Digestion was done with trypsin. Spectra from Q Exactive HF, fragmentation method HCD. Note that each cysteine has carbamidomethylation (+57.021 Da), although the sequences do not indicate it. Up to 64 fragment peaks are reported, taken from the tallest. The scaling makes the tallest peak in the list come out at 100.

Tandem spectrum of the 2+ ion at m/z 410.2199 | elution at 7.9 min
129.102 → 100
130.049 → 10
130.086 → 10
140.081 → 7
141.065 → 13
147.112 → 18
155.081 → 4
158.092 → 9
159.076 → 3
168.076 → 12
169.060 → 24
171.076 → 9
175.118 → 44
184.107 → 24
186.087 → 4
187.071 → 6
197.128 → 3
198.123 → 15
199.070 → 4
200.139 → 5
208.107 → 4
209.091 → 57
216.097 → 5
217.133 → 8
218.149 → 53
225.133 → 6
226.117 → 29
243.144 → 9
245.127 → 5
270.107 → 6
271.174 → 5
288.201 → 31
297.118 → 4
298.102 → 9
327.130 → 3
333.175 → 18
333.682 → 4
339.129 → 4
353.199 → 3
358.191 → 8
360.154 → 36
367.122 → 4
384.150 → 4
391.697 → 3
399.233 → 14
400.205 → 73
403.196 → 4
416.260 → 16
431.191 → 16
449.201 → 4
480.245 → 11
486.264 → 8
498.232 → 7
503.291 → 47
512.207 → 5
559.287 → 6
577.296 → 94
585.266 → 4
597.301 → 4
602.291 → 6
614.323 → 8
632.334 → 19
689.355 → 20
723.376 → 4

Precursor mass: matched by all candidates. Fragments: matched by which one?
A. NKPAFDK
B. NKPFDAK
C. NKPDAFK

B
Matching the b and y ions to the spectrum gives 5 for A, 8 for B and 5 for C.

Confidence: 99%
Matched peaks:
  147.112 y1 +K
  218.149 y2 +A
  333.175 y3 +D
  480.245 y4 +F
  577.296 y5 +P
  353.199 y6²⁺ +K
  243.144 b2 +NK
  602.291 b5 +PFD
  129.102 y1-H2O
  130.086 y1-NH3
  200.139 y2-H2O
  559.287 y5-H2O
  225.133 b2-H2O
  226.117 b2-NH3
  585.266 b5-NH3
  360.154 int PFD
  431.191 int PFDA